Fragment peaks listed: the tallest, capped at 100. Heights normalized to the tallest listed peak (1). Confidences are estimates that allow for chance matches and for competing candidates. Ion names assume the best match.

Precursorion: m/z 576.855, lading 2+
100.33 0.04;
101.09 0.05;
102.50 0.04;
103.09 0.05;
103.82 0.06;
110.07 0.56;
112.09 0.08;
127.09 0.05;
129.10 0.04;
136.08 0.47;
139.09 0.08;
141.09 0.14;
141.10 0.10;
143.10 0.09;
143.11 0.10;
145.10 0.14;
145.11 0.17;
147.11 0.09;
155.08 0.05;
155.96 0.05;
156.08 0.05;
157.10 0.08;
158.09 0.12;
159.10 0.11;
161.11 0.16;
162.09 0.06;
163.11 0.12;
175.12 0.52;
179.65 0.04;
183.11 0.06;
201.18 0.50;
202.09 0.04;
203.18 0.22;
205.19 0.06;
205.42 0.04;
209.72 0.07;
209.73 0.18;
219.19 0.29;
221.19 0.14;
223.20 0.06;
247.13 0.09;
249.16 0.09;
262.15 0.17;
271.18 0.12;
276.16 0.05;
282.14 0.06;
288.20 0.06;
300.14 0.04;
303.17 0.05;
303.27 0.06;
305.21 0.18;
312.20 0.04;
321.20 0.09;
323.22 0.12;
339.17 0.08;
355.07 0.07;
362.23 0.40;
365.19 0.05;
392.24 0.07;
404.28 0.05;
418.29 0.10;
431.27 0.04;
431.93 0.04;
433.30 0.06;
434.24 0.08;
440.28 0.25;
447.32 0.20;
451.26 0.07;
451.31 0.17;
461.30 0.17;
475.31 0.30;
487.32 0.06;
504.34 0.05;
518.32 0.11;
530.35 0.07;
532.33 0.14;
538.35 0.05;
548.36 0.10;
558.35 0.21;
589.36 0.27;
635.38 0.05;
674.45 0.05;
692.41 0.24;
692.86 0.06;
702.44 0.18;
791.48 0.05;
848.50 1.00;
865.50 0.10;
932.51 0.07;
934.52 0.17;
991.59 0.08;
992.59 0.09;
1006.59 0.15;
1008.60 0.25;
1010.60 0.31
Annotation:
175.12: y1
288.20: y2
451.26: y3
635.38: y5
692.41: y6
791.48: y7
362.23: b1
461.30: b2
518.32: b3
589.36: b4
702.44: b5
865.50: b6
158.09: y1-17
271.18: y2-17
434.24: y3-17
433.30: a2
674.45: a5
112.09: imm(R-17)
136.08: imm(Y)
305.21: cleaved tag
Suggested sequence: (itraq8)-GVGALYLR (98%)
PTMs: an iTRAQ 8-plex tag on the N-terminus
Formula: C46[13C]7H89N14[15N]O13
Calculated monoisotopic mass: 1151.6969 Da
Matched intensity: 27%
Cleavages seen: 7 of 7
Measured neutral mass: 1151.695 Da

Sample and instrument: Sampled organism(s): Triticum aestivum. Flag leaf protein extracted in SDS buffer, chloroform/methanol precipitated, trypsin digested, reduced/alkylated (TCEP/MMTS), iTRAQ 8-plex labelled and pooled; high-pH C18 fractionation into 12 fractions; nanoLC C18 on Q Exactive HF, data-dependent MS/MS. The sample: strain: near-isogenic line pair qDSI.4B.1-8; material: flag leaf; time: 7 days after anthesis; fraction: 8. Proteolysis: trypsin. The experiment used Q Exactive HF as its mass spectrometer.